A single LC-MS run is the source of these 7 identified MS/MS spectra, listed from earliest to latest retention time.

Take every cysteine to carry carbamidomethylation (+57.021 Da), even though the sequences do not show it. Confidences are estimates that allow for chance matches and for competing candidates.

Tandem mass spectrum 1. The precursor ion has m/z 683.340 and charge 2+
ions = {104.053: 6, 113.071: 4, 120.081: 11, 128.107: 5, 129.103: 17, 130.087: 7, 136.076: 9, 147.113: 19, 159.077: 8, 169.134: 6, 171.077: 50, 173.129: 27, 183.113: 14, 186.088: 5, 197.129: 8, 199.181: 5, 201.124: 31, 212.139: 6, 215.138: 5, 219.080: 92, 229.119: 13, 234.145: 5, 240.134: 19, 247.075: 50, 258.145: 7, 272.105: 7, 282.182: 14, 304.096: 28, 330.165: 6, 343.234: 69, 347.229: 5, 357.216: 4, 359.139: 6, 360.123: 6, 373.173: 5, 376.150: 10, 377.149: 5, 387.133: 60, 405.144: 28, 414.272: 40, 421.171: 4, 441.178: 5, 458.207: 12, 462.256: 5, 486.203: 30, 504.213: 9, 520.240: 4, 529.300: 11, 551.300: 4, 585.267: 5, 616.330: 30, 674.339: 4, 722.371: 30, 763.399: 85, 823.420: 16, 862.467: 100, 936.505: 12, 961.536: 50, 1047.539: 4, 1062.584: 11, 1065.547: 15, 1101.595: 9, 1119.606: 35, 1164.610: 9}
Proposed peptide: DMGTVVFSDAPVK (high)
Monoisotopic mass: 1364.6646 Da; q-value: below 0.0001
Interpreted peaks:
* 147.113 = y1+
* 343.234 = y3+
* 414.272 = y4+
* 529.300 = y5+
* 616.330 = y6+
* 763.399 = y7+
* 862.467 = y8+
* 961.536 = y9+
* 1062.584 = y10+
* 1119.606 = y11+
* 247.075 = b2+
* 304.096 = b3+
* 405.144 = b4+
* 504.213 = b5+
* 129.103 = y1-H2O+
* 130.087 = y1-NH3+
* 1101.595 = y11-H2O+
* 551.300 = y11-H2O++
* 387.133 = b4-H2O+
* 486.203 = b5-H2O+
* 585.267 = b6-H2O+
* 219.080 = a2+
* 377.149 = a4+
* 674.339 = precursor-H2O++
* 159.077 = int. GT
* 169.134 = int. PV-CO
* 197.129 = int. PV
* 240.134 = int. GTV-H2O
* 258.145 = int. GTV
* 357.216 = int. GTVV
* 421.171 = int. FSDA
* 104.053 = imm. M
* 120.081 = imm. F
Likely also present: VTVELTPYDLSK, 2+, precursor 682.87. Ions: b2+ 201.124, y2+ 234.145, y3+ 347.229, y4+ 462.256, y6+ 722.371, y7+ 823.420, y8+ 936.505, y9+ 1065.547, y10+ 1164.610

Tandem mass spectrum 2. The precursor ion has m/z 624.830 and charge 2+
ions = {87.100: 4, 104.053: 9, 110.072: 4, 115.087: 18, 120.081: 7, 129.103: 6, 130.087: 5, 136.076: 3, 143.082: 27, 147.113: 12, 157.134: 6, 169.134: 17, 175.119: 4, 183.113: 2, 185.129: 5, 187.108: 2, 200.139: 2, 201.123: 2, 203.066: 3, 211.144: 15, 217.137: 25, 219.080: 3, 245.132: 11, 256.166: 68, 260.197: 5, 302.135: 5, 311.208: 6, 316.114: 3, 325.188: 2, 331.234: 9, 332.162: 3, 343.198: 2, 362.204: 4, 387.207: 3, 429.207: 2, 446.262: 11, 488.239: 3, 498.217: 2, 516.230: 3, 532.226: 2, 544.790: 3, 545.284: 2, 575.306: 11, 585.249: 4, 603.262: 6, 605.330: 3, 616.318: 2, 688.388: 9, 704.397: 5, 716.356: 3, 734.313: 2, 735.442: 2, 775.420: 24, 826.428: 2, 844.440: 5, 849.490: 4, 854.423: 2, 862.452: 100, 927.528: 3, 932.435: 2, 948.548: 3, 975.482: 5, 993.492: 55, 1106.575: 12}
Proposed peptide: AALMSSLEDALK (high)
Monoisotopic mass: 1247.6431 Da; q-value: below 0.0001
Interpreted peaks:
* 147.113 = y1+
* 260.197 = y2+
* 331.234 = y3+
* 446.262 = y4+
* 575.306 = y5+
* 688.388 = y6+
* 775.420 = y7+
* 862.452 = y8+
* 993.492 = y9+
* 1106.575 = y10+
* 143.082 = b2+
* 256.166 = b3+
* 387.207 = b4+
* 129.103 = y1-H2O+
* 130.087 = y1-NH3+
* 844.440 = y8-H2O+
* 975.482 = y9-H2O+
* 544.790 = y10-H2O++
* 545.284 = y10-NH3++
* 115.087 = a2+
* 616.318 = precursor-NH3++
* 157.134 = int. AL-CO
* 183.113 = int. SL-H2O
* 185.129 = int. AL
* 201.123 = int. SL
* 217.137 = int. LM-CO
* 219.080 = int. MS
* 245.132 = int. LM
* 316.114 = int. EDA
* 332.162 = int. LMS
* 104.053 = imm. M

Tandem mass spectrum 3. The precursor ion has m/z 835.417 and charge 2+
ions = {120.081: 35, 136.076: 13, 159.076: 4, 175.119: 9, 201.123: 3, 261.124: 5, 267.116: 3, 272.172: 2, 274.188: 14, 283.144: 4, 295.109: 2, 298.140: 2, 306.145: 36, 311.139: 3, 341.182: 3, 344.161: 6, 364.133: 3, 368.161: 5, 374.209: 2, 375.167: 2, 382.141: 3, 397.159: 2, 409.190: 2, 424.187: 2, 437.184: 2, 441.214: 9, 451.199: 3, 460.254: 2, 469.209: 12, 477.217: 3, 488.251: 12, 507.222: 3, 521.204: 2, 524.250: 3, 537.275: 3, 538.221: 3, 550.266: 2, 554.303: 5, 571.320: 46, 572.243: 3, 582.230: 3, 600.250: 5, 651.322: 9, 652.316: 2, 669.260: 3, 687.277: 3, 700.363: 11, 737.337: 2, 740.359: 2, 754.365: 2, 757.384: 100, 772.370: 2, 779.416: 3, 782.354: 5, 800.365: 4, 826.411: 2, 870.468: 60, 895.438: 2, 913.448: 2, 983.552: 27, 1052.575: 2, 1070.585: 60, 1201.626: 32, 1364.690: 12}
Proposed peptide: TGFYMSLIGEPAEVR (high)
Monoisotopic mass: 1668.8181 Da; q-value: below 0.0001
Interpreted peaks:
* 175.119 = y1+
* 274.188 = y2+
* 571.320 = y5+
* 700.363 = y6+
* 757.384 = y7+
* 870.468 = y8+
* 983.552 = y9+
* 1070.585 = y10+
* 1201.626 = y11+
* 1364.690 = y12+
* 159.076 = b2+
* 306.145 = b3+
* 469.209 = b4+
* 600.250 = b5+
* 687.277 = b6+
* 800.365 = b7+
* 913.448 = b8+
* 740.359 = y7-NH3+
* 1052.575 = y10-H2O+
* 451.199 = b4-H2O+
* 782.354 = b7-H2O+
* 895.438 = b8-H2O+
* 441.214 = a4+
* 772.370 = a7+
* 826.411 = precursor-H2O++
* 201.123 = int. SL
* 267.116 = int. YM-CO
* 283.144 = int. FY-CO
* 295.109 = int. YM
* 298.140 = int. EPA
* 311.139 = int. FY
* 364.133 = int. YMS-H2O
* 368.161 = int. GFY
* 382.141 = int. YMS
* 120.081 = imm. F
* 136.076 = imm. Y

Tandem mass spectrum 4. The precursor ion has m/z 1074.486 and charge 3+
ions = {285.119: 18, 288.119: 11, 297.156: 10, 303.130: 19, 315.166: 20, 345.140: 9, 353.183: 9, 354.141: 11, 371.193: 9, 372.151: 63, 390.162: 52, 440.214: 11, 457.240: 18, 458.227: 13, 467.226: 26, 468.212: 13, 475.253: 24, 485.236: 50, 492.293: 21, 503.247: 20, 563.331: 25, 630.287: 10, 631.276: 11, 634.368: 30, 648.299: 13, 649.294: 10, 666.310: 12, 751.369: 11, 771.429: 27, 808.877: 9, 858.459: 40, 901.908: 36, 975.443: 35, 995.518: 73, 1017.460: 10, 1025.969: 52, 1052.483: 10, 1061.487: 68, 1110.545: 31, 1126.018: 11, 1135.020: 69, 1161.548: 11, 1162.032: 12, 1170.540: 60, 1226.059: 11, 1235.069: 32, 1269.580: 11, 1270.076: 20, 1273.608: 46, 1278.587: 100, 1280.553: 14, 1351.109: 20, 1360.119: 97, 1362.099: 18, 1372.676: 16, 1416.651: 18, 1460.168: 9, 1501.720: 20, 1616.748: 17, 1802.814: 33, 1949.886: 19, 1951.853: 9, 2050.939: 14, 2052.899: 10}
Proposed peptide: STNSLYSEAFATFGEDEVYDHSHAAGFIR (high)
Monoisotopic mass: 3220.4374 Da; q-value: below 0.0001
Interpreted peaks:
* 492.293 = y4+
* 563.331 = y5+
* 634.368 = y6+
* 771.429 = y7+
* 858.459 = y8+
* 995.518 = y9+
* 1110.545 = y10+
* 1273.608 = y11+
* 1372.676 = y12+
* 1501.720 = y13+
* 751.369 = y13++
* 1616.748 = y14+
* 808.877 = y14++
* 1802.814 = y16+
* 901.908 = y16++
* 1949.886 = y17+
* 975.443 = y17++
* 2050.939 = y18+
* 1025.969 = y18++
* 1061.487 = y19++
* 1135.020 = y20++
* 1170.540 = y21++
* 1235.069 = y22++
* 1278.587 = y23++
* 1360.119 = y24++
* 1416.651 = y25++
* 1460.168 = y26++
* 303.130 = b3+
* 390.162 = b4+
* 503.247 = b5+
* 666.310 = b6+
* 1017.460 = y18-NH3++
* 1052.483 = y19-H2O++
* 1126.018 = y20-H2O++
* 1162.032 = y21-NH3++
* 1269.580 = y23-H2O++
* 1351.109 = y24-H2O++
* 285.119 = b3-H2O+
* 372.151 = b4-H2O+
* 485.236 = b5-H2O+
* 648.299 = b6-H2O+
* 475.253 = a5+
* 288.119 = int. SEA
* 297.156 = int. NSL-H2O
* 315.166 = int. NSL
* 467.226 = int. FATF
* 649.294 = b6-H2O+ iso1
* 1270.076 = y23-H2O++ iso1

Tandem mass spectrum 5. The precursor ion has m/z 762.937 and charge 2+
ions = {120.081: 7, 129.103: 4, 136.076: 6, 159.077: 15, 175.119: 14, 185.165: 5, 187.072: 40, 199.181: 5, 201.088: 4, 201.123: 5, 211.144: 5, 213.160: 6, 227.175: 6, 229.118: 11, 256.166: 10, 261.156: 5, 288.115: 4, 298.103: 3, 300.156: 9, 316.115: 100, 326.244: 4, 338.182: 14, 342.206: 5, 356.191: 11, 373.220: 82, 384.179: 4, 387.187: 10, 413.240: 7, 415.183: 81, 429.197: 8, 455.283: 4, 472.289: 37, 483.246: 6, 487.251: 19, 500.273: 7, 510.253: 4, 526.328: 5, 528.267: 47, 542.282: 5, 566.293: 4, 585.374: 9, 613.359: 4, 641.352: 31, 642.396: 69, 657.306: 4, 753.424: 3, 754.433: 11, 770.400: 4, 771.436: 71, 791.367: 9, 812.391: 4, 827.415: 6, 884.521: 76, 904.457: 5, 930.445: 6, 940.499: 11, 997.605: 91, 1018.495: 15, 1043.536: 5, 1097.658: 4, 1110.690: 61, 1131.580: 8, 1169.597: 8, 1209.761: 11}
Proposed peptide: DAEVILIEGLVPTR (high)
Monoisotopic mass: 1523.8559 Da; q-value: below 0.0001
Interpreted peaks:
* 175.119 = y1+
* 373.220 = y3+
* 472.289 = y4+
* 585.374 = y5+
* 642.396 = y6+
* 771.436 = y7+
* 884.521 = y8+
* 997.605 = y9+
* 1110.690 = y10+
* 1209.761 = y11+
* 187.072 = b2+
* 316.115 = b3+
* 415.183 = b4+
* 528.267 = b5+
* 641.352 = b6+
* 754.433 = b7+
* 940.499 = b9+
* 356.191 = y3-NH3+
* 753.424 = y7-H2O+
* 298.103 = b3-H2O+
* 510.253 = b5-H2O+
* 159.077 = a2+
* 387.187 = a4+
* 500.273 = a5+
* 613.359 = a6+
* 185.165 = int. VI-CO
* 199.181 = int. IL-CO
* 201.088 = int. AE
* 201.123 = int. EV-CO
* 213.160 = int. VI
* 227.175 = int. IL
* 229.118 = int. EV
* 300.156 = int. AEV
* 326.244 = int. VIL
* 342.206 = int. EVI
* 413.240 = int. AEVI
* 455.283 = int. EVIL

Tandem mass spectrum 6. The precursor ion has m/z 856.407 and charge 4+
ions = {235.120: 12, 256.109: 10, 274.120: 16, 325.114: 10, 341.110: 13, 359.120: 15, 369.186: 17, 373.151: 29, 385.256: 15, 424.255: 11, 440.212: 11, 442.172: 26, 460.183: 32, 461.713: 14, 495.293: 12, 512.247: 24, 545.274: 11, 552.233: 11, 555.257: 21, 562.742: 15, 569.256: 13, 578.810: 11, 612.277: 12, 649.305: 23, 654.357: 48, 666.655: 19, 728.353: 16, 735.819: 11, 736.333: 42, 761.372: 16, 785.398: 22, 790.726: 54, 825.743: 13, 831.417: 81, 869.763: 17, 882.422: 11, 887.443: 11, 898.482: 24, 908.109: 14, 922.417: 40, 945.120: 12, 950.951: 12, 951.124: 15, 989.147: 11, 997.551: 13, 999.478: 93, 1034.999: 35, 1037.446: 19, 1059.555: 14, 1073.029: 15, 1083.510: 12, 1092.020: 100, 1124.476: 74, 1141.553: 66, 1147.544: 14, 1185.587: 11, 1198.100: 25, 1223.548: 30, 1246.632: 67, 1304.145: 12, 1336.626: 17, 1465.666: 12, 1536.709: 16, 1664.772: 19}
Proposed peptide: GEWSLEDNPLVNAPHVQAELVSDWSHSYSR (high)
Monoisotopic mass: 3421.5963 Da; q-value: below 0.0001
Interpreted peaks:
* 512.247 = y4+
* 649.305 = y5+
* 736.333 = y6+
* 922.417 = y7+
* 461.713 = y7++
* 1037.446 = y8+
* 1124.476 = y9+
* 562.742 = y9++
* 1223.548 = y10+
* 612.277 = y10++
* 1336.626 = y11+
* 1465.666 = y12+
* 1536.709 = y13+
* 1664.772 = y14+
* 882.422 = y15++
* 950.951 = y16++
* 999.478 = y17++
* 666.655 = y17+++
* 1034.999 = y18++
* 1092.020 = y19++
* 728.353 = y19+++
* 761.372 = y20+++
* 1198.100 = y21++
* 1246.632 = y22++
* 831.417 = y22+++
* 373.151 = b3+
* 460.183 = b4+
* 1083.510 = b29+++
* 442.172 = b4-H2O+
* 555.257 = b5-H2O+
* 1141.553 = precursor+++
* 235.120 = int. PH
* 256.109 = int. WS-H2O
* 274.120 = int. WS
* 341.110 = int. EDN-H2O
* 359.120 = int. EDN
* 424.255 = int. NPLV
* 440.212 = int. DNPL
* 495.293 = int. PLVNA

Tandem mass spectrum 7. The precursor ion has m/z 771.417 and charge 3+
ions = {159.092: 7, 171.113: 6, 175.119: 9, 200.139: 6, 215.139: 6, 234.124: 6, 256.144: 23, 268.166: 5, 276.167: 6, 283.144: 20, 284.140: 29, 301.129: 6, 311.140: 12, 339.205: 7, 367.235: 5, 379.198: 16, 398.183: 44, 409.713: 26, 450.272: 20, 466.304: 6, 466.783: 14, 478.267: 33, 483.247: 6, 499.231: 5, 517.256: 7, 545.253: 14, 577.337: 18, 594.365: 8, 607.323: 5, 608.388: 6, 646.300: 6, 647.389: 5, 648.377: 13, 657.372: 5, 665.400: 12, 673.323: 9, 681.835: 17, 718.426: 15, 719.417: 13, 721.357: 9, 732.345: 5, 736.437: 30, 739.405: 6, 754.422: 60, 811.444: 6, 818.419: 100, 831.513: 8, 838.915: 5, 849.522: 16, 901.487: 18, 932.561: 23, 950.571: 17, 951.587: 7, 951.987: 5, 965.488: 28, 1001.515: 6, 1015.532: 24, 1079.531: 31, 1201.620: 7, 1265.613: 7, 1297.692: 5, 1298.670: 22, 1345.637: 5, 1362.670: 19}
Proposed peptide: QPIGVVAAITPWNFPNAM(+15.99)ITR (high)
Monoisotopic mass: 2311.2147 Da; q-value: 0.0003
Interpreted peaks:
* 175.119 = y1+
* 276.167 = y2+
* 607.323 = y5+
* 818.419 = y7+
* 409.713 = y7++
* 965.488 = y8+
* 483.247 = y8++
* 1079.531 = y9+
* 1265.613 = y10+
* 1362.670 = y11+
* 681.835 = y11++
* 339.205 = b3+
* 594.365 = b6+
* 665.400 = b7+
* 736.437 = b8+
* 849.522 = b9+
* 950.571 = b10+
* 657.372 = y6-CH4SO+
* 754.422 = y7-CH4SO+
* 901.487 = y8-CH4SO+
* 1015.532 = y9-CH4SO+
* 1201.620 = y10-CH4SO+
* 1298.670 = y11-CH4SO+
* 1345.637 = y11-NH3+
* 673.323 = y11-NH3++
* 379.198 = b4-NH3+
* 478.267 = b5-NH3+
* 577.337 = b6-NH3+
* 647.389 = b7-H2O+
* 648.377 = b7-NH3+
* 718.426 = b8-H2O+
* 831.513 = b9-H2O+
* 932.561 = b10-H2O+
* 171.113 = int. IG
* 215.139 = int. IT
* 256.144 = int. PW-CO
* 268.166 = int. PIG
* 283.144 = int. PNA
* 284.140 = int. PW
* 301.129 = int. WN
* 367.235 = int. PIGV
* 398.183 = int. PWN
* 466.304 = int. PIGVV
* 499.231 = int. TPWN
* 545.253 = int. PWNF
* 159.092 = imm. W
* 719.417 = b8-H2O+ iso1
* 951.587 = b10+ iso1

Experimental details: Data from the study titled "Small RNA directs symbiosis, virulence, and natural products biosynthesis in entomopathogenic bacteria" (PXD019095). The sample material stems from Photorhabdus laumondii. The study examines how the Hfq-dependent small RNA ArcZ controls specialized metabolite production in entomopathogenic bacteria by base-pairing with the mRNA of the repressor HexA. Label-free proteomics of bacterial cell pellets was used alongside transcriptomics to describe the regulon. Cell pellets lysed in deoxycholate buffer, reduced with TCEP, alkylated with chloroacetamide, trypsin digested, desalted on C18 spin columns; nanoLC C18 30 min gradient on Q Exactive Plus, label-free quantification. For digestion, trypsin was used.